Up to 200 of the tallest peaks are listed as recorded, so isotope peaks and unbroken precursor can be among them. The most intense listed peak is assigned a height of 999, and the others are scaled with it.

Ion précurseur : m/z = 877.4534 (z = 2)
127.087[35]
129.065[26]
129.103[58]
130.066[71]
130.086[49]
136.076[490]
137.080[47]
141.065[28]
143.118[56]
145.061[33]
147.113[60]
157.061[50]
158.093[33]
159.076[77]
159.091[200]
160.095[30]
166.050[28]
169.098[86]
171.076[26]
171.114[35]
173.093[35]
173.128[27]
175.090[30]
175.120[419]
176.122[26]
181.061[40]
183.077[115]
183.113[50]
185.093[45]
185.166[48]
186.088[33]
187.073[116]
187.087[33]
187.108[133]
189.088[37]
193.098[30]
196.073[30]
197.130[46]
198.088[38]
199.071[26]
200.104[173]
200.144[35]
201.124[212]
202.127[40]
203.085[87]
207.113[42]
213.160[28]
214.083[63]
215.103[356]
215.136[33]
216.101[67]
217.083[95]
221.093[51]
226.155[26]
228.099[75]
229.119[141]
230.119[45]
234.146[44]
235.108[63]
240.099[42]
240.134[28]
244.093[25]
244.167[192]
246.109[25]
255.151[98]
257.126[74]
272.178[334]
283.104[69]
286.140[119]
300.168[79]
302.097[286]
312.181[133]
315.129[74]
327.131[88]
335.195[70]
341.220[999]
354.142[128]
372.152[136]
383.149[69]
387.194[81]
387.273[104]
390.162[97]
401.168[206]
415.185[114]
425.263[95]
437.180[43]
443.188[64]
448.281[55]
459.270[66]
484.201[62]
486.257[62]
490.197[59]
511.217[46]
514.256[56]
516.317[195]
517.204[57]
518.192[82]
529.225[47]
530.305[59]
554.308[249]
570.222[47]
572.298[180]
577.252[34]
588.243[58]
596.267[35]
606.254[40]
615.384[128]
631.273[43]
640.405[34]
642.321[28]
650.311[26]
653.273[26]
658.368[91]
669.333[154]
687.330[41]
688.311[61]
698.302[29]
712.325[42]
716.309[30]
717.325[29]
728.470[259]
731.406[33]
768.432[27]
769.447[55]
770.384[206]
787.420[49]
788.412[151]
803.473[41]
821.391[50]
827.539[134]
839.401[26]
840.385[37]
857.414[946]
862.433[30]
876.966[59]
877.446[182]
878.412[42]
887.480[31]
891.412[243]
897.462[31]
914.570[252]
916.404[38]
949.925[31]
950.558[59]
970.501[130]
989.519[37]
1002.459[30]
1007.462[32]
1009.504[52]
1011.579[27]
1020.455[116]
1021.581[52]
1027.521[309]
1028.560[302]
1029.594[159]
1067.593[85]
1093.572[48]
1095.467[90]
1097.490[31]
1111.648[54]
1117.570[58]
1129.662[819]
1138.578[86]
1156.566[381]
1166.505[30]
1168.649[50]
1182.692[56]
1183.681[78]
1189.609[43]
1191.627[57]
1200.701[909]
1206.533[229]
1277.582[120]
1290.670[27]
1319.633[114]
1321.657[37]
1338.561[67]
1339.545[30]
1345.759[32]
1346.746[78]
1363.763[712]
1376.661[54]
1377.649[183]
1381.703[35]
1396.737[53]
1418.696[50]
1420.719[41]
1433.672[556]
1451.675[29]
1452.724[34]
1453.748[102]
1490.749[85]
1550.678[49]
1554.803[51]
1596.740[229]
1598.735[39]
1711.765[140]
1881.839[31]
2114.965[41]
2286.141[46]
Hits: {"GSSSAYATNSVLVEVLR isolated at M+1": 0.90}
Modifications: none
Molecular formula: C75H125N21O27
Calculated monoisotopic mass: 1751.9054 Da
Backbone bonds with an ion: 11 of 16
Measured neutral mass: 1752.892 Da (M+1 peak)
Residues whose order the peaks leave open: G1-S2, S3-A5, T8-N9, V15-L16
Annotation: 175.120 = y1, 387.273 = y3, 516.317 = y4, 615.384 = y5, 728.470 = y6, 827.539 = y7, 914.570 = y8, 1129.662 = y10, 1200.701 = y11, 1363.763 = y12, 145.061 = b2, 390.162 = b5, 158.093 = y1-NH3, 1011.579 = y9-NH3, 1111.648 = y10-H2O, 1182.692 = y11-H2O, 1183.681 = y11-NH3, 1345.759 = y12-H2O, 1346.746 = y12-NH3, 214.083 = b3-H2O, 372.152 = b5-H2O, 606.254 = b7-H2O, 876.966 = precursor++, 228.099 = int(SSA-H2O), 246.109 = int(SSA), 136.076 = immonium Y, 137.080 = immonium Y 13C, 176.122 = y1 13C

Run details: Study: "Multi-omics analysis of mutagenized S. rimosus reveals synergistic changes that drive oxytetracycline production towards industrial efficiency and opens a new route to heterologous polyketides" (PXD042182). The sample under study is from Streptomyces rimosus subsp. rimosus. Conditions of this sample: material: cells. The peptides result from digestion with trypsin. The experiment used Q Exactive HF as its mass spectrometer. Where isotope peaks gave a fragment's charge, it was converted to its singly charged m/z.